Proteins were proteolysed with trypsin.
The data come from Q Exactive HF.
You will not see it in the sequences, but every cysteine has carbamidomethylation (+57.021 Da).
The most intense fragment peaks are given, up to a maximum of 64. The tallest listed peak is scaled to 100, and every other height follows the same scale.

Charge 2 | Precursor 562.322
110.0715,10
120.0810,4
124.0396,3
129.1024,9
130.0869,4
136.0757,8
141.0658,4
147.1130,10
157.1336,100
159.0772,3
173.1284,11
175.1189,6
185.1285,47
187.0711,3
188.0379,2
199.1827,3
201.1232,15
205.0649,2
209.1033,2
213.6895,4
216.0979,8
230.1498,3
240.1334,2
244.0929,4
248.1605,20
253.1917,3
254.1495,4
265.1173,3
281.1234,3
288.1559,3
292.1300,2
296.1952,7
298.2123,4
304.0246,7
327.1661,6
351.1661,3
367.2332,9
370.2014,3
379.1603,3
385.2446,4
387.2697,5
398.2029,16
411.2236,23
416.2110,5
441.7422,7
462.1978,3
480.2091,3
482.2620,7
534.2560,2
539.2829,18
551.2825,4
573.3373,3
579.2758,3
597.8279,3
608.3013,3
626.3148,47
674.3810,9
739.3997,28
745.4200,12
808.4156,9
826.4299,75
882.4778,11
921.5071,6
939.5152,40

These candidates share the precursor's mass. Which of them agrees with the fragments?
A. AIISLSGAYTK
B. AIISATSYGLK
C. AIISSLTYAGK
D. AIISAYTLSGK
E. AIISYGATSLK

A
Per candidate, the matched b and y ions number 13 for A, 8 for B, 9 for C, 8 for D and 8 for E.

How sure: 99%
Labelled peaks:
129.1024: y1-18
130.0869: y1-17
136.0757: immonium Y
147.1130: y1
157.1336: a2
173.1284: IS-28 internal
185.1285: b2
201.1232: IS internal
216.0979: SGA internal
230.1498: y2-18
248.1605: y2
265.1173: YT internal
288.1559: SLS internal
292.1300: GAY internal
298.2123: b3
367.2332: b4-18
370.2014: y7(2+)
379.1603: SGAY internal
385.2446: b4
411.2236: y3
482.2620: y4
539.2829: y5
608.3013: y6-18
626.3148: y6
739.3997: y7
808.4156: y8-18
826.4299: y8
921.5071: y9-18
939.5152: y9
Likely also present: ADGM[+15.9949]VAGAIHATADVLR, 3+, precursor 561.95. Ions: y1 175.1189, b2 187.0711, b3 244.0929, y3 387.2697, y5 573.3373, y6 674.3810, y7 745.4200, y8 882.4778